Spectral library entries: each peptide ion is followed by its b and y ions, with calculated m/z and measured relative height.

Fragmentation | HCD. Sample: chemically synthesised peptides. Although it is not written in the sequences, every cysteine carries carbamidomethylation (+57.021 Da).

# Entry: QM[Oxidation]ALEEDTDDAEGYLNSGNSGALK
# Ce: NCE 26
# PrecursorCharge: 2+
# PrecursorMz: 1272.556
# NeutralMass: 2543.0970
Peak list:
1180.596;100 y12
960.511;87 y10
847.427;77 y9
1309.638;43 y13
646.352;40 y7
1711.777;37 y17
733.384;33 y8
1123.574;33 y11
1826.804;31 y18
1955.846;31 y19
1610.729;30 y16
1380.675;29 y14
1495.702;29 y15
276.101;27 b2
460.222;25 b4
1049.409;14 b9
147.113;13 y1
388.255;13 y4
475.287;13 y5
347.138;10 b3

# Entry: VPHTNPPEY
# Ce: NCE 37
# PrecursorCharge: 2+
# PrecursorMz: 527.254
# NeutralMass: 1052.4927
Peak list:
549.278;100 b5
182.081;72 y1
505.229;47 y4
408.177;30 y3
646.331;27 b6
323.669;22 b6++
872.426;14 b8
334.187;13 b3
275.143;10 b5++
435.235;7 b4
197.128;5 b2
372.195;5 b7++
311.124;2 y2
743.383;2 b7

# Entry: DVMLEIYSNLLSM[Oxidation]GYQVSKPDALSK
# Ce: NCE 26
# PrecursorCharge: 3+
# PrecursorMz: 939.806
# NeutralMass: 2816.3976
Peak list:
346.143;100 b3
1059.033;68 y19++
977.501;61 y18++
588.270;60 b5
215.103;58 b2
630.346;47 y6
1115.575;46 y20++
1180.096;44 y21++
459.227;35 b4
763.880;25 y14++
701.354;21 b6
933.985;21 y17++
820.422;18 y15++
845.473;18 y8
1236.638;18 y22++
418.266;14 y4
1526.752;14 y14
720.364;12 y13++
944.541;11 y9
1178.576;11 b10
234.145;9 y2
758.441;9 y7
147.113;7 y1
347.229;7 y3
876.964;7 y16++
1292.684;7 y12
472.774;5 y9++
646.846;5 y12++
864.417;5 b7
951.449;5 b8
1072.600;5 y10

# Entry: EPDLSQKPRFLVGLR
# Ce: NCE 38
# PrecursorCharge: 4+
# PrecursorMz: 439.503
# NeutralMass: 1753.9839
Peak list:
479.303;100 y8++
650.896;84 y11++
345.224;57 y3
175.119;44 y1
543.351;44 y9++
444.293;20 y4
607.380;20 y10++
704.445;11 y6
288.203;10 y2
707.438;9 y12++
764.952;9 y13++
557.377;5 y5
430.777;4 y7++
434.266;4 y11+++
510.303;3 y13+++
471.961;1 y12+++

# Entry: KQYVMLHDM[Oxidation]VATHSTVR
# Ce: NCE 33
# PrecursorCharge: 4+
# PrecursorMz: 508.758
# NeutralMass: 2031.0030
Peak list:
462.267;100 y4
509.261;81 y9++
508.255;74 b8++
635.304;38 y11++
599.326;36 y5
300.167;31 y5++
700.374;30 y6
771.411;28 y7
175.119;26 y1
757.366;24 y13++
375.235;23 y3
423.872;18 y11+++
566.774;16 y10++
691.846;16 y12++
257.161;11 b2
581.773;11 b9++
505.247;10 y13+++
763.417;10 b6
870.479;10 y8
650.333;9 b5
717.349;9 b12++
350.690;8 y6++
519.293;8 b4
592.624;8 y15+++
806.900;8 y14++
631.307;7 b10++
666.826;7 b11++
538.269;6 y14+++
586.948;6 b15+++
386.209;5 y7++
420.224;3 b3
435.743;3 y8++
450.742;3 b7++
1132.542;3 y10
274.187;2 y2
461.566;2 y12+++

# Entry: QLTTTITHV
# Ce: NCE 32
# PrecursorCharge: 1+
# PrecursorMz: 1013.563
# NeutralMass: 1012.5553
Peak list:
255.145;100 y2
356.193;94 y3
242.150;25 b2
469.277;22 y4
570.325;21 y5
343.198;19 b3
671.372;15 y6
896.484;15 b8
545.293;14 b5
772.420;14 y7
444.245;8 b4
658.377;7 b6
759.425;7 b7
885.504;4 y8

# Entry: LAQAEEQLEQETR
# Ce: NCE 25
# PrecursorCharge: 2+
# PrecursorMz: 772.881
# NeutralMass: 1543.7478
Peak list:
1232.575;100 y10
662.310;91 y5
680.821;91 y11++
1032.496;86 y8
313.187;81 b3
1161.538;80 y9
775.394;71 y6
533.268;67 y4
903.453;64 y7
384.224;43 b4
276.167;39 y2
405.209;39 y3
513.267;33 b5
185.128;29 b2
716.339;24 y12++
770.368;24 b7
642.309;23 b6
883.452;21 b8
175.119;19 y1
1012.495;16 b9
1360.634;11 y11
1140.553;7 b10
1269.596;7 b11
616.791;4 y10++
1370.643;4 b12
1431.671;3 y12
516.751;1 y8++

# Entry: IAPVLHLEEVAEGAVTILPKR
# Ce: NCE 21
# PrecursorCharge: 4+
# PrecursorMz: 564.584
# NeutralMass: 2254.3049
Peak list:
691.069;100 y19+++
185.128;17 b2
714.748;9 y20+++
477.808;2 y9++
542.330;2 y10++
577.848;2 y11++
625.695;2 y17+++
727.482;2 y6
400.267;1 y3
513.351;1 y4

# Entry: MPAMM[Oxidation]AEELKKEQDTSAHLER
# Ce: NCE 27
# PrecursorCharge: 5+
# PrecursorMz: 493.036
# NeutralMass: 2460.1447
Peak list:
628.653;100 y16+++
677.665;93 y17+++
721.345;80 y18+++
561.960;73 y14+++
407.214;60 y7++
657.326;60 y11++
417.246;53 y3
518.946;53 y13+++
745.024;47 y19+++
604.974;40 y15+++
277.656;33 y4++
554.305;33 y4
300.138;27 b3
481.251;27 y12+++
593.278;27 y10++
942.477;27 y16++
175.119;20 y1
304.162;20 y2
431.178;20 b4
625.342;20 y5
712.374;20 y6
813.421;20 y7
842.437;20 y14++
438.553;13 y11+++
464.728;13 y8++
578.214;13 b5
649.251;7 b6
906.958;7 y15++

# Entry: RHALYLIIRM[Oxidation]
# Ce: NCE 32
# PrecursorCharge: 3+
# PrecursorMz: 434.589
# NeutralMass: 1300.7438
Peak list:
435.238;100 y3
641.352;91 b5
478.288;81 b4
548.323;70 y4
365.204;39 b3
661.407;34 y5
754.436;30 b6
166.053;24 y1
321.180;23 b5++
239.648;16 b4++
824.470;11 y6
294.167;10 b2
183.106;9 b3++
322.154;8 y2
377.722;7 b6++
434.264;7 b7++
274.665;4 y4++
147.587;3 b2++
218.123;2 y3++
469.281;2 y7++
867.520;2 b7

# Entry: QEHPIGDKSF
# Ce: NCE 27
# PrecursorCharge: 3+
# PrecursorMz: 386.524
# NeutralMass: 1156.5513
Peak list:
553.262;100 y5
166.086;46 y1
382.203;40 y7++
492.220;30 b4
763.398;30 y7
253.118;23 y2
496.240;23 y4
381.213;17 y3
666.346;17 y6
395.167;16 b3
450.732;9 y8++
246.614;7 b4++
496.743;7 b9++
389.180;6 b7++
777.353;6 b7
277.134;4 y5++
515.254;4 y9++